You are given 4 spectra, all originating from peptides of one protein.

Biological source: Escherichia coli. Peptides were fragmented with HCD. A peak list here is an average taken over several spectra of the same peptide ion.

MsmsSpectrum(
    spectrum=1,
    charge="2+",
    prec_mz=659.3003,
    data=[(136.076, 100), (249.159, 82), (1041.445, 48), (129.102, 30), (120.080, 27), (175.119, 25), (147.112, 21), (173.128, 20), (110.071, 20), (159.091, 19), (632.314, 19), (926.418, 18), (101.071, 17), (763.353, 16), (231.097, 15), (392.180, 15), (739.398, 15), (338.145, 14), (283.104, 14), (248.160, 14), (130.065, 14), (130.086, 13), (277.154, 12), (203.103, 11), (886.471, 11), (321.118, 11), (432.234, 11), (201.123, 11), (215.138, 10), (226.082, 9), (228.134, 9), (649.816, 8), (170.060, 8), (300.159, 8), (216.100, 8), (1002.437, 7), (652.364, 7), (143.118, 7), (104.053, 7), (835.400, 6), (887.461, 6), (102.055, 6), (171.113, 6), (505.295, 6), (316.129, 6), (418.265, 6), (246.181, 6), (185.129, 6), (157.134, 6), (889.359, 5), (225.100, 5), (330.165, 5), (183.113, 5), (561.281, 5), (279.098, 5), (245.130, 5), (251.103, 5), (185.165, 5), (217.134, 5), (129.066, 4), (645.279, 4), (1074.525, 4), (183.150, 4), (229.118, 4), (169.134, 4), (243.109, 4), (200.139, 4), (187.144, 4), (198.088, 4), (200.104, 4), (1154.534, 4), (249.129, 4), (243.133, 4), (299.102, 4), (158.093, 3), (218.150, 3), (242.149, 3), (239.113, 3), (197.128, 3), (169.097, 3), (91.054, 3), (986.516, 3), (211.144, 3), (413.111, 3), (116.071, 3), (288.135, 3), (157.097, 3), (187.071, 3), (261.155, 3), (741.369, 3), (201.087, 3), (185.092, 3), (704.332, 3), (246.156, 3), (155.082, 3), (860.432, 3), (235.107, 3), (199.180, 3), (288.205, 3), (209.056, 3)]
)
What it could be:
1) YIDYMAEWAR 99%
Ions assigned: imm(Y) = 136.076, a2 = 249.159, y8 = 1041.445, y1 = 175.119, imm(W) = 159.091, y5 = 632.314, y7 = 926.418, y6 = 763.353, b3 = 392.180, b2 = 277.154, y3 = 432.234, imm(M) = 104.053, imm(E) = 102.055, y4 = 561.281, y9 = 1154.534, y1-NH3 = 158.093, y2 = 246.156

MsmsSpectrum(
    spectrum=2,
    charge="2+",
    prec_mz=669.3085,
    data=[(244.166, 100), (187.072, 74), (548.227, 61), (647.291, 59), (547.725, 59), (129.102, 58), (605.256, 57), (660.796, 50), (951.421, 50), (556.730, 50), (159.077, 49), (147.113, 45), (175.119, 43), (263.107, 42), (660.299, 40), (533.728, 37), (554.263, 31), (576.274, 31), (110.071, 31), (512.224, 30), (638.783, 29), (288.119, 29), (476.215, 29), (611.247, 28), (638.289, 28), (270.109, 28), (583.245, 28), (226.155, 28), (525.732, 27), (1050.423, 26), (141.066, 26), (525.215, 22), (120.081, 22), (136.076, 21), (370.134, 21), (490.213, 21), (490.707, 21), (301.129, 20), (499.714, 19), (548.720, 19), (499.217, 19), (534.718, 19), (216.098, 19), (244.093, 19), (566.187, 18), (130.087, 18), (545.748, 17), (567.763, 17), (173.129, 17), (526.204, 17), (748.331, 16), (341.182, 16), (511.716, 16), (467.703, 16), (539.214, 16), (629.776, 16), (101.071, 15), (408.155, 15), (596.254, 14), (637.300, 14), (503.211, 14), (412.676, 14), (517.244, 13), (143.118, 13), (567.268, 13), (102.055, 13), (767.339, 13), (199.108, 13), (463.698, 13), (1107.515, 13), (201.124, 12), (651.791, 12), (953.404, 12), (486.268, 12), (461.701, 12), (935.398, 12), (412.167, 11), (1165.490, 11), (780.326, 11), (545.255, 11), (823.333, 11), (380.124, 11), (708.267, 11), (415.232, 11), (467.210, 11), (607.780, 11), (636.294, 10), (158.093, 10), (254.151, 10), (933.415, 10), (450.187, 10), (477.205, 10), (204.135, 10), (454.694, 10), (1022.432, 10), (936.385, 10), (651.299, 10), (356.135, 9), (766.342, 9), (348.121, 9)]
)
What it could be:
1) GETVGQELAGNPK and a potassium ion in place of a proton (+37.956 Da), position not fixed by the fragments 99%
Ions assigned: y2 = 244.166, b2 = 187.072, y1-H2O = 129.102, precursor-NH3²⁺ = 660.796, y9 = 951.421, a2 = 159.077, y1 = 147.113, precursor-H2O²⁺ = 660.299, b6-H2O = 554.263, y11²⁺ = 576.274, b3 = 288.119, y9²⁺ = 476.215, b3-H2O = 270.109, y2-H2O = 226.155, y1-NH3 = 130.087, y11-NH3²⁺ = 567.763, y7-H2O = 748.331, y3-NH3 = 341.182, y9-NH3²⁺ = 467.703, imm(Q) = 101.071, y10-NH3²⁺ = 517.244, y11-H2O²⁺ = 567.268, imm(E) = 102.055, y5 = 486.268, y4 = 415.232, y9-H2O²⁺ = 467.210, y9-H2O = 933.415, y7 = 766.342

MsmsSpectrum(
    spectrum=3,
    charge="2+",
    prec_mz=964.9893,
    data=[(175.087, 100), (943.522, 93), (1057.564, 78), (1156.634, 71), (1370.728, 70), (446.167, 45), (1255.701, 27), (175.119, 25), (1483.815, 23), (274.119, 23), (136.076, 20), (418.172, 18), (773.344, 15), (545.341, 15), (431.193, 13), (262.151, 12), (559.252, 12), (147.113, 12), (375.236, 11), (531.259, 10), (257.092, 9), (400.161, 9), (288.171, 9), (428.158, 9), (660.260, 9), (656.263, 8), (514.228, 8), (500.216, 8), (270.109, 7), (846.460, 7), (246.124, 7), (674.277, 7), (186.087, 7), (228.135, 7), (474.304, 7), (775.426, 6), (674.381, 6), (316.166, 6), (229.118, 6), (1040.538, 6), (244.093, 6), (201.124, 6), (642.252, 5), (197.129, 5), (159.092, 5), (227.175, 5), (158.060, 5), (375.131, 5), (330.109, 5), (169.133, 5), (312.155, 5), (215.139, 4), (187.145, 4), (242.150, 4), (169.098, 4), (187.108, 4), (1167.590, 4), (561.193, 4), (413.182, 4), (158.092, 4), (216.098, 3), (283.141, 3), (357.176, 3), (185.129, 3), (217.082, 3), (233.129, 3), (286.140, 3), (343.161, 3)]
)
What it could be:
1) G(ox)DAWIDVVNPATEAVISR 99%
Ions assigned: y9 = 943.522, y10 = 1057.564, y11 = 1156.634, y13 = 1370.728, b4 = 446.167, y12 = 1255.701, y1 = 175.119, y14 = 1483.815, a4 = 418.172, b7 = 773.344, y5 = 545.341, y2 = 262.151, b5 = 559.252, y3 = 375.236, a5 = 531.259, b4-H2O = 428.158, b6-H2O = 656.263, y8 = 846.460, b6 = 674.277, y4 = 474.304, y7 = 775.426, y6 = 674.381, internal ID = 229.118, y10-NH3 = 1040.538, internal IS = 201.124, imm(W) = 159.092, internal PA = 169.098, y1-NH3 = 158.092, internal NPA = 283.141

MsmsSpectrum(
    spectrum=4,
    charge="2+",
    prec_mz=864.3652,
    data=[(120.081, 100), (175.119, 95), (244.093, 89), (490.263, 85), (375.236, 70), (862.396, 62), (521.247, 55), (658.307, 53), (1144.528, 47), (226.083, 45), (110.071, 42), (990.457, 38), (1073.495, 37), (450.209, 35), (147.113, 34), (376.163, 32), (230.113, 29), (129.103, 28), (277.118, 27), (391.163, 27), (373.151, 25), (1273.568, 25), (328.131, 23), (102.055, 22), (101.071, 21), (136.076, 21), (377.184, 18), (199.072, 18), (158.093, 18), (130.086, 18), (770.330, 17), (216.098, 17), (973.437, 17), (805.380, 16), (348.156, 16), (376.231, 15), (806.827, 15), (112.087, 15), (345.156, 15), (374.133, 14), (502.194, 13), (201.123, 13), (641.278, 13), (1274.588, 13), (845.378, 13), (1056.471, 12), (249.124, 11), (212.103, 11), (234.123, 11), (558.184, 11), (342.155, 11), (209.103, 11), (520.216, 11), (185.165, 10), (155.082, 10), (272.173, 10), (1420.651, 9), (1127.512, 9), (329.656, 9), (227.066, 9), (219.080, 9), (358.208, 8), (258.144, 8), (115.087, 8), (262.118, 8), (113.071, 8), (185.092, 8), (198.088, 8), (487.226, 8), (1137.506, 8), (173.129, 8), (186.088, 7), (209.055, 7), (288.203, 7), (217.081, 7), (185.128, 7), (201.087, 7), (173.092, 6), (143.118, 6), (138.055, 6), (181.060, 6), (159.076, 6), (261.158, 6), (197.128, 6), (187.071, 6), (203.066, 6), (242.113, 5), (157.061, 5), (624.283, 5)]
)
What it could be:
1) ENFEAM(ox)QGFHAGW(diox)R 99%
Ions assigned: imm(F) = 120.081, y1 = 175.119, b2 = 244.093, y7 = 862.396, y4 = 521.247, y5 = 658.307, y10-CH4SO = 1144.528, b2-H2O = 226.083, imm(H) = 110.071, y8 = 990.457, y9-CH4SO = 1073.495, y3 = 450.209, y2-NH3 = 376.163, internal FE = 277.118, b3 = 391.163, b3-H2O = 373.151, y11-CH4SO = 1273.568, a1 = 102.055, imm(Q) = 101.071, y1-NH3 = 158.093, a2 = 216.098, y8-NH3 = 973.437, y6 = 805.380, internal FEA = 348.156, imm(R-NH3) = 112.087, b3-NH3 = 374.133, b4-H2O = 502.194, y5-NH3 = 641.278, y11-CH4SO M+1 = 1274.588, y7-NH3 = 845.378, internal FE-CO = 249.124, internal NF-CO = 234.123, internal GFH = 342.155, internal HA = 209.103, y12-CH4SO = 1420.651, b2-NH3 = 227.066, internal AM(ox) = 219.080, internal NF = 262.118, internal QG = 186.088, internal EA = 201.087, internal EA-CO = 173.092

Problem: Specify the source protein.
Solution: Lactaldehyde dehydrogenase (aldA, P25553).

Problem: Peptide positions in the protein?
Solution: GDAWIDVVNPATEAVISR (20-37), YIDYMAEWAR (111-120), GETVGQELAGNPK (209-221), ENFEAMQGFHAGWR (440-453).

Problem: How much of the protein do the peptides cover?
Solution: 11% of the sequence (55 out of 479 residues).